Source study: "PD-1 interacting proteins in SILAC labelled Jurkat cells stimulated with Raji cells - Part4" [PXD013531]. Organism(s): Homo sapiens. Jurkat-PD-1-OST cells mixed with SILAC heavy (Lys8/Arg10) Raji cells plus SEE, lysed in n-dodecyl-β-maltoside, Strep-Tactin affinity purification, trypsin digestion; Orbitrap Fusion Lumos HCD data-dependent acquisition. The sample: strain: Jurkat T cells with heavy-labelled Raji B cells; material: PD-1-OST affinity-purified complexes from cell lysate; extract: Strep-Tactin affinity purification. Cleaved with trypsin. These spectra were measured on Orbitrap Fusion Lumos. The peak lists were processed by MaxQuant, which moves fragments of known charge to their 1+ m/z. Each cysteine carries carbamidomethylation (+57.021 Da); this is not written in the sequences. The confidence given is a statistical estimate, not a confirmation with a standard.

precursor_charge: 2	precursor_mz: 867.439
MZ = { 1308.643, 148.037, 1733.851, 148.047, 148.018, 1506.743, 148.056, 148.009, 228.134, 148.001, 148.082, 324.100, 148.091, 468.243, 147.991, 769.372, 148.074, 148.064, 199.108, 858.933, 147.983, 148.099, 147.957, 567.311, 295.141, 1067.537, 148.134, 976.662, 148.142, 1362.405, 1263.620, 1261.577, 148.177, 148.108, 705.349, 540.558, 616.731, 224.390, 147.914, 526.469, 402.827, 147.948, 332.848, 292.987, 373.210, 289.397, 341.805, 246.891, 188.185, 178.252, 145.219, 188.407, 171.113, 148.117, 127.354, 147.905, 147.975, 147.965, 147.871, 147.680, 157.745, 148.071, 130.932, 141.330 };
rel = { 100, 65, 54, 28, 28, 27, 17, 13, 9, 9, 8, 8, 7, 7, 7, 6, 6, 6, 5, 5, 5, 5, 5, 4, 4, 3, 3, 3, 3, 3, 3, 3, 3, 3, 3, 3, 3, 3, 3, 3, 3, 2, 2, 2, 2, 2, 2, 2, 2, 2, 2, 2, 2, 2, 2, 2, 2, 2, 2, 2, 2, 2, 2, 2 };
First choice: LNPTPGSNAISDVPGER[Label:13C(6)15N(4)]
Confidence: 0.80
Peaks accounted for: 468.243 = y4; 567.311 = y5; 769.372 = y7; 1067.537 = y10; 1308.643 = y13; 705.349 = y14++; 1506.743 = y15; 228.134 = b2; 858.933 = precursor-NH3++